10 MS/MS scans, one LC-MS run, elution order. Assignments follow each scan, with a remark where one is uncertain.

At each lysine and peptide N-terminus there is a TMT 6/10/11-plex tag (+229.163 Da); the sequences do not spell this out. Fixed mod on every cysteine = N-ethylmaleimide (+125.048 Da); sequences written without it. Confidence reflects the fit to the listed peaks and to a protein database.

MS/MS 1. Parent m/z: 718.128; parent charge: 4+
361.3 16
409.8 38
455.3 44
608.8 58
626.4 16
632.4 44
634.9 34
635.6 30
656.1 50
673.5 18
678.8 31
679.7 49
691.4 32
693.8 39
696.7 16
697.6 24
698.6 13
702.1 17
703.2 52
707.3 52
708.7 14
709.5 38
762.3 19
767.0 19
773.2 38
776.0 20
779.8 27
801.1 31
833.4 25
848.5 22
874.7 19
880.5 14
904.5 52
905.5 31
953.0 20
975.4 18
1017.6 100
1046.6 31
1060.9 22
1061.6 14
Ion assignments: 691.4 (y5); 762.3 (y6 +A); 833.4 (y7 +A); 904.5 (y8 +A); 975.4 (y9 +A); 1046.6 (y10 +A); 1017.6 (y18++); 678.8 (y18+++); 1061.6 (b7); 779.8 (b11++); 608.8 (b13+++ +HQ); 632.4 (b14+++ +A); 679.7 (b16+++ +AA); 455.3 (b2-H2O); 656.1 (b15+++ or y12++); 848.5 (y15++ or b12++); 693.8 (parent-H3PO4++++); 905.5 (y8 iso1)
Peptide: RSPVS(+79.97)PQLQQQHQAAAAAFLQQR 25%; else RS(+79.97)PVSPQLQQQHQAAAAAFLQQR 15%

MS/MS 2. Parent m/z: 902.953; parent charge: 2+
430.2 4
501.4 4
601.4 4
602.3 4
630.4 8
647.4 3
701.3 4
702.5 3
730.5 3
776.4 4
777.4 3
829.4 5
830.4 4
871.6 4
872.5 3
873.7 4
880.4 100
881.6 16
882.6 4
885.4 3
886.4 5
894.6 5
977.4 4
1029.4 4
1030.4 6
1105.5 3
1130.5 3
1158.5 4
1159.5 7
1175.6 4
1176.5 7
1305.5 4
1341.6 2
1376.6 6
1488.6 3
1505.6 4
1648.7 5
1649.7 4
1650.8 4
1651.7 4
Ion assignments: no ion series assigned
Peptide: no confident match

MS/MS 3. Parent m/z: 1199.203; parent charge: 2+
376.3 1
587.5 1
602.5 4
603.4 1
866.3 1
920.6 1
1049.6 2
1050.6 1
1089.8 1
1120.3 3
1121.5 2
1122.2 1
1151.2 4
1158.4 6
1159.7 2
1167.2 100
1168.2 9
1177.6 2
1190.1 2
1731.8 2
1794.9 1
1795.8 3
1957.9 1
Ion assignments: 376.3 (y1 +K); 602.5 (y3 +LI); 587.5 (b1 +K); 920.6 (b4 +AYV); 1049.6 (b5 +E); 1794.9 (b12); 603.4 (y3 iso1); 1050.6 (b5 iso1)
Peptide: KAYVEANQM(+15.99)LGDLIK as its M+1 isotope 90%

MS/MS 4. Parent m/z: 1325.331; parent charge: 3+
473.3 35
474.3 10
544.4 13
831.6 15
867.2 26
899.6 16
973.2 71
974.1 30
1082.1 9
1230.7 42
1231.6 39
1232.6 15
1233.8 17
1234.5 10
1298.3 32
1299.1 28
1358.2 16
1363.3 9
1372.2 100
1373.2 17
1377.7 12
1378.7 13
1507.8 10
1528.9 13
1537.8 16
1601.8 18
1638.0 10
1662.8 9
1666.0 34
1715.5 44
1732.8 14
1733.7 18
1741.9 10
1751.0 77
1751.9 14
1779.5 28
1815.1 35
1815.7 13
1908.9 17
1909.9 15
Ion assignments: 473.3 (y2 +PK); 544.4 (y3 +A); 899.6 (y7); 1230.7 (y10 +PSF); 1377.7 (y11 +F); 1638.0 (y27++); 1779.5 (y29++ +PW); 1815.1 (y30++ +A); 1662.8 (b11); 1733.7 (b12 +A); 1233.8 (b19++); 1298.3 (b20++ +E); 1372.2 (b21++ +F); 1537.8 (b24++ +PSF); 1601.8 (b26++ +GA); 1666.0 (b27++ +Q); 1715.5 (b28++ +V); 1751.0 (b29++ +A); 1363.3 (b21-H2O++); 1528.9 (b24-H2O++); 1741.9 (b29-H2O++); 474.3 (y2 iso1); 1231.6 (y10 iso1); 1378.7 (y11 iso1)
Peptide: DAPWTSN(+0.98)SSEKAPDMSSSEEFPSFGAQVAPK as its M+1 isotope 90%

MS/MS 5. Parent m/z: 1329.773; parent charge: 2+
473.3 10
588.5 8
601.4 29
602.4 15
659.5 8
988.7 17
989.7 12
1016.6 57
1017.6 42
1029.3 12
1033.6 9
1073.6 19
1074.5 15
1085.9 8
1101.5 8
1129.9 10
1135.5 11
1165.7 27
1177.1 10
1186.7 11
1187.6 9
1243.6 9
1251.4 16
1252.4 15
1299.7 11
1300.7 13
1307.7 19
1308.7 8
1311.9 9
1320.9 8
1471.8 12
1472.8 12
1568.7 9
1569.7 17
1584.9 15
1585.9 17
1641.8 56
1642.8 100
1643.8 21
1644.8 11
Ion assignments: 601.4 (y5); 1073.6 (y10); 1186.7 (y11 +I); 1299.7 (y12 +I); 1641.8 (y15 +PNM); 1129.9 (y19++); 588.5 (b4); 659.5 (b5 +A); 1016.6 (b6 +K); 1471.8 (b10); 1584.9 (b11 +I); 988.7 (a6); 602.4 (y5 iso1); 1017.6 (b6 iso1); 1074.5 (y10 iso1); 1187.6 (y11 iso1); 1472.8 (b10 iso1); 1585.9 (b11 iso1)
Peptide: VAGMAKPNMIISVNGDLVTIR as its M+1 isotope 90%; else VAGMAKPNMIISVN(+0.98)GDLVTIR 10%

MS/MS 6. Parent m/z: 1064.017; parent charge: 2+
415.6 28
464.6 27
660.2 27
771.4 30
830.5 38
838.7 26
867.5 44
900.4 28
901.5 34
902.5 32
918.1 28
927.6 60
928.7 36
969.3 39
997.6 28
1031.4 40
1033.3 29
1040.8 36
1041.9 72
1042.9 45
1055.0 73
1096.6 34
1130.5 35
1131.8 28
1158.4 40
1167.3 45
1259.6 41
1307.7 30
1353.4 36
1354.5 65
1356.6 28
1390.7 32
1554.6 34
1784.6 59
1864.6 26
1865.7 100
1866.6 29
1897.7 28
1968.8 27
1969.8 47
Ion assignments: 969.3 (y9); 1353.4 (y12 +GCV); 660.2 (b4); 830.5 (b6 +IG); 1864.6 (b15)
Peptide: ITESIGCVMTGMTADSR as its M+1 isotope 85%

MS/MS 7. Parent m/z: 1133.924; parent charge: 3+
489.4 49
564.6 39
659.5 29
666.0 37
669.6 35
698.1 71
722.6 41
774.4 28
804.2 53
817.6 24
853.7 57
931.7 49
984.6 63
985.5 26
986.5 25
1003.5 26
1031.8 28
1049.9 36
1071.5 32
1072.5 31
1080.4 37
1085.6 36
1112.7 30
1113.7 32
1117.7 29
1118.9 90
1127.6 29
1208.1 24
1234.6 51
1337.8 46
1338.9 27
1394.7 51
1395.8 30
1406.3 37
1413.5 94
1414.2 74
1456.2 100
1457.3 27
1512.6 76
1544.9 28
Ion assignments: 489.4 (y2 +LK); 659.5 (y4 +AV); 817.6 (y6 +SA); 931.7 (y7 +N); 1337.8 (y11); 669.6 (y11++); 1394.7 (y12 +G); 698.1 (y12++); 1208.1 (y21++); 1413.5 (y25++); 774.4 (b5); 984.6 (b7 +PI); 1071.5 (b8 +S); 1031.8 (b17++); 1080.4 (b18++ +P); 1234.6 (b21++ +LPV); 1406.3 (b25++); 1456.2 (b26++ +V); 1512.6 (b27++ +L); 985.5 (b7 iso1); 1338.9 (y11 iso1); 1395.8 (y12 iso1)
Peptide: TLENSPISSCDTSDAEGPLPVNSAAVLK as its M+1 isotope 85%

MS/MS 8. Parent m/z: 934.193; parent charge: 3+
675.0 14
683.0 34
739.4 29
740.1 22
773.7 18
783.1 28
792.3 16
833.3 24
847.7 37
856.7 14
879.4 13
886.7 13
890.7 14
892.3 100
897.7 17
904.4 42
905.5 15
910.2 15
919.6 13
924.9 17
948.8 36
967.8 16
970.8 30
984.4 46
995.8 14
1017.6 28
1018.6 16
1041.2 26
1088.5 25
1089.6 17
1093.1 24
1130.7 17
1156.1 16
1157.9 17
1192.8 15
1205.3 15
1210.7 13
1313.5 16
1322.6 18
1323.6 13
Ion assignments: 833.3 (y7); 904.4 (y8 +A); 1088.5 (y10 +AL); 1322.6 (y12 +SF); 1192.8 (y19++); 683.0 (b8++); 739.4 (b9++ +L); 856.7 (b11++ +SF); 948.8 (b13++ +AL); 984.4 (b14++ +A); 1041.2 (b15++ +N); 1156.1 (b17++ +TQ); 847.7 (b11-H2O++); 783.1 (b10++ or y14-H2O++); 892.3 (b12++ or y16++); 1017.6 (b5 or y9); 905.5 (y8 iso1); 1089.6 (y10 iso1); 1323.6 (y12 iso1)
Peptide: VSKPFEAFLSFALANTQDTVR as its M+1 isotope 99%

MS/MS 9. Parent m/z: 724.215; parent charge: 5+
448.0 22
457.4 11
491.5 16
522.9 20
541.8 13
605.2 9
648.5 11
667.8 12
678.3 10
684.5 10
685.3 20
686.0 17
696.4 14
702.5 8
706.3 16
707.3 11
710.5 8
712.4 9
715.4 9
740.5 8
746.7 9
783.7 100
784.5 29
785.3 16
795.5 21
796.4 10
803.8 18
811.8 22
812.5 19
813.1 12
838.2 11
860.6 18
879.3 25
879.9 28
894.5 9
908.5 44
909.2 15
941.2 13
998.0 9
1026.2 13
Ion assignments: 783.7 (y11++); 908.5 (y22+++); 648.5 (b4); 795.5 (b5 +F); 894.5 (b6 +V); 1026.2 (b17++); 941.2 (b15++ or y23+++); 796.4 (b5 iso1)
Peptide: VVGYFVSGCDPTIMGIGPVPAINGALKK as its M+1 isotope 85%

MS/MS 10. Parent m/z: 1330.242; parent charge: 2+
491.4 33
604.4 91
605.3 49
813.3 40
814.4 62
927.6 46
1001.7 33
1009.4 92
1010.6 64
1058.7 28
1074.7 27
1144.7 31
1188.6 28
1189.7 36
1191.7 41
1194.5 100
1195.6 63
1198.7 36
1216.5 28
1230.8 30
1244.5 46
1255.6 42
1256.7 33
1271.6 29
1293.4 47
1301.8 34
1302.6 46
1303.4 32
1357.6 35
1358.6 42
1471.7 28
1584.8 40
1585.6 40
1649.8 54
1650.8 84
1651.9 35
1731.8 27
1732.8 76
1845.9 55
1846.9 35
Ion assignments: 813.3 (y9); 1009.4 (y11 +PV); 1194.5 (y13 +GQ); 1357.6 (y14 +Y); 1584.8 (y16 +NL); 1731.8 (y17 +F); 491.4 (b2 +NF); 604.4 (b3 +L); 814.4 (b5 +PI); 927.6 (b6 +L); 1074.7 (b7 +F); 1188.6 (b8 +N); 1301.8 (b9 +L); 1649.8 (b12 +YGQ); 1845.9 (b14 +PV); 1010.6 (y11 iso1); 1195.6 (y13 iso1); 1585.6 (y16 iso1); 1846.9 (b14 iso1)
Peptide: NFLPILFNLYGQPVAAGEAAAPR as its M+1 isotope 80%; else NFLPILFNLYGQ(+0.98)PVAAGEAAAPR 5%

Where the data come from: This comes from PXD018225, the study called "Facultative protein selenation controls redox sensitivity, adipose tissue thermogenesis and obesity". The sample material stems from Mus musculus. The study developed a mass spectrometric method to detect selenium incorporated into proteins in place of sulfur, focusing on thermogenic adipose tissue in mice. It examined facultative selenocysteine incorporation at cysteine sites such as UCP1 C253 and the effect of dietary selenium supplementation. The peptides result from digestion with trypsin. Acquisition: CID on LTQ Orbitrap Velos. Low-resolution MS/MS; allow 0.5 m/z on fragment masses.